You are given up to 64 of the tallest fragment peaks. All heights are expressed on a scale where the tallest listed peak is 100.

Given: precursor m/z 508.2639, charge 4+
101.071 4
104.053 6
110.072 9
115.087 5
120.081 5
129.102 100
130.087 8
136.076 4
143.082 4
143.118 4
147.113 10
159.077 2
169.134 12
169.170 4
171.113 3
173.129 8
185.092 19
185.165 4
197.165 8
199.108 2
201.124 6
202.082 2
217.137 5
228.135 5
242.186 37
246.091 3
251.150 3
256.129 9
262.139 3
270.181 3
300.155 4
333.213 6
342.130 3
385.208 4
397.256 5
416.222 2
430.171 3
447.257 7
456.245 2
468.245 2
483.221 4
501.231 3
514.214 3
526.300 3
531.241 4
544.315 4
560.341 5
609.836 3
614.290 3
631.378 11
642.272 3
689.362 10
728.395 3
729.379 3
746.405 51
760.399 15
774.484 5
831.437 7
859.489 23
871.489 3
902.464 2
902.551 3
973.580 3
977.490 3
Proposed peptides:
#1 TPEDAQAVMNAQTEIRKK, probability 90%
Modified residues: none
Theoretical neutral mass: 2029.0262 Da
Source protein: La-related protein 7 (Larp7, Q05CL8)
Organism: Mus musculus
Annotation:
m/z 147.113: y_1
m/z 774.484: y_6
m/z 902.551: y_7
m/z 973.580: y_8
m/z 544.315: y_9++
m/z 609.836: y_10++
m/z 199.108: b_2
m/z 514.214: b_5
m/z 642.272: b_6
m/z 129.102: y_1-H2O
m/z 130.087: y_1-NH3
m/z 171.113: a_2
m/z 300.155: a_3
m/z 101.071: imm Q
m/z 104.053: imm M

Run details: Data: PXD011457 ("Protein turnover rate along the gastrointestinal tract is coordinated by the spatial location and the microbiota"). Species: Mus musculus. Sample conditions: fraction: SAX fraction pH 11. The digesting enzyme was trypsin. MS2 fragmentation method: HCD.